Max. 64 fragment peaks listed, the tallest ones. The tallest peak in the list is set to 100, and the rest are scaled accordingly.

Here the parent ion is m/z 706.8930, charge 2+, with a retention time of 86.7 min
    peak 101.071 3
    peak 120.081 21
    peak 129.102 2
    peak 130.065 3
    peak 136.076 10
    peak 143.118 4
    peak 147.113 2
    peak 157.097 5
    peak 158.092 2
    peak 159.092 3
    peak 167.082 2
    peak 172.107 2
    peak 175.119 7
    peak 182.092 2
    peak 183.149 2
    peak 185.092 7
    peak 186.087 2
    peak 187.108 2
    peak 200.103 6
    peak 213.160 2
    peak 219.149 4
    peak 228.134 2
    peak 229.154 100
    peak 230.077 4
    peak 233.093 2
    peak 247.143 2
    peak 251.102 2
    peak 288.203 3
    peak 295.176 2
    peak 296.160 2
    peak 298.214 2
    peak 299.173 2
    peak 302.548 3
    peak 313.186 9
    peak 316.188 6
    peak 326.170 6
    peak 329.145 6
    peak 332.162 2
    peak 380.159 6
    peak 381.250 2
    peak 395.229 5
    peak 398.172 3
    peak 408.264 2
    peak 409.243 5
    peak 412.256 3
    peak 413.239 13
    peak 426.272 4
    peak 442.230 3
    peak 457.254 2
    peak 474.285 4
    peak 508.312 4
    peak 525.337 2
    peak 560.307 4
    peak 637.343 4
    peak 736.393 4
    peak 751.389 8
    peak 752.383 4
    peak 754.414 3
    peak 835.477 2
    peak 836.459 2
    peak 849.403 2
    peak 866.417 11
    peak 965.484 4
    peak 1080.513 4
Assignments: 101.07 = a1+ | 120.08 = F immonium | 157.10 = int(PS-CO) | 167.08 = int(PS-H2O) | 172.11 = a2+ | 182.09 = b2-H2O+ | 185.09 = int(PS) | 200.10 = b2+ | 213.16 = int(LV) | 219.15 = int(VF-CO) | 229.15 = y2+ | 230.08 = int(ND) | 247.14 = int(VF) | 295.18 = b3-H2O+ | 296.16 = b3-NH3+ | 298.21 = int(AIL) | 313.19 = b3+ | 316.19 = y3+ | 329.15 = int(VND) | 332.16 = int(FPS) | 395.23 = y4-H2O+ | 408.26 = b4-H2O+ | 409.24 = b4-NH3+ | 413.24 = y4+ | 426.27 = b4+ | 442.23 = int(LVND) | 508.31 = b5-NH3+ | 525.34 = b5+ | 560.31 = y5+ | 736.39 = b7-H2O+ | 754.41 = b7+ | 836.46 = b8-NH3+
First choice: QAILVNDVFPSPL
Confidence in the match: 99%
Modified residues: none; Chemical formula: C66H105N15O19; Precursor mass error: +0.2 ppm; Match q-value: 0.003; Measured neutral mass: 1411.771 Da; Cleavage: one end was not made by the enzyme; Order taken from the database: Q1-A2, N6-D7, P12-L13

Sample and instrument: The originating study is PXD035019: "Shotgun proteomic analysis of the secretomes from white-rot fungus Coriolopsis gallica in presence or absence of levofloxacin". This one is from Coriolopsis gallica. Sample conditions: strain: CLBE55 (BRFM 3473); material: culture supernatant (secretome); medium: M7 medium with 300 µM CuSO4. The enzyme used for digestion was trypsin. Acquired on Q Exactive HF.